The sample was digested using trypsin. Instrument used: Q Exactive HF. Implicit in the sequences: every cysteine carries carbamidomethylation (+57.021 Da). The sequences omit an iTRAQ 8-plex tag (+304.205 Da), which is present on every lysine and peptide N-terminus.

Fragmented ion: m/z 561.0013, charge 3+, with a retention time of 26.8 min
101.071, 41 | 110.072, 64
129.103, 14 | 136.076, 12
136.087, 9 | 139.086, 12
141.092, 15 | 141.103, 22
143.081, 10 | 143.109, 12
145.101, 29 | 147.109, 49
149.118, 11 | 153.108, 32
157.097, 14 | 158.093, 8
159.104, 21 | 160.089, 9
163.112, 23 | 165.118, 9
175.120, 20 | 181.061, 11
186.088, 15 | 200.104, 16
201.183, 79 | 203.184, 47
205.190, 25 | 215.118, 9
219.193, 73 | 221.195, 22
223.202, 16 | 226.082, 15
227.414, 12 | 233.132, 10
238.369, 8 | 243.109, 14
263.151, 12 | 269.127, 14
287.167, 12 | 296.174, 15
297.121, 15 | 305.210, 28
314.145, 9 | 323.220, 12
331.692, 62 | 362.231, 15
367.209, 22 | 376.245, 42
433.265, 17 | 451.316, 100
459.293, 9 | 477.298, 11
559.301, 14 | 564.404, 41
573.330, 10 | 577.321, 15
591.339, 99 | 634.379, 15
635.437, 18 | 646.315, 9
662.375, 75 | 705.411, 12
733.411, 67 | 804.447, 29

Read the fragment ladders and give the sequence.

The neutral mass calculated from the precursor m/z 561.0013 and charge 3+ is 1679.982 Da.

In the y series, reading runs from the C-terminus and begins at water plus a proton (19.018):
y1 451.316: +432.298 = K(+304.21)
y2 564.404: +113.088 = L/I
y3 635.437: +71.033 = A
From the last y ion to the intact peptide (MH+): 1045.55 = an open gap

Here is the b series, read from the N-terminus and starting from a proton (1.007):
b1 376.245: +375.238 = A with the terminal +304.21
b2 477.298: +101.053 = T
b3 591.339: +114.041 = N
b4 662.375: +71.036 = A
b5 733.411: +71.036 = A
b6 804.447: +71.036 = A

Joining the ladders at b 804.447 and y 635.437: 242.11 = a gap that may be E + L/I, or N + Q (this step gives no order)

Result: ATNAAA<242.11>ALK, incomplete where a mass is shown. Any L could be I.

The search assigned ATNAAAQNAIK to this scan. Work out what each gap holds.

The gap of 242.11 is QN, calculated 242.102.
Peptide mass: 1679.978 Da (calculated).

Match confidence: high
Annotated peaks:
451.316	y1
564.404	y2
635.437	y3
376.245	b1
477.298	b2
591.339	b3
662.375	b4
733.411	b5
804.447	b6
573.330	b3-H2O
634.379	a4
314.145	AQN internal
101.071	Q immonium
305.210	whole tag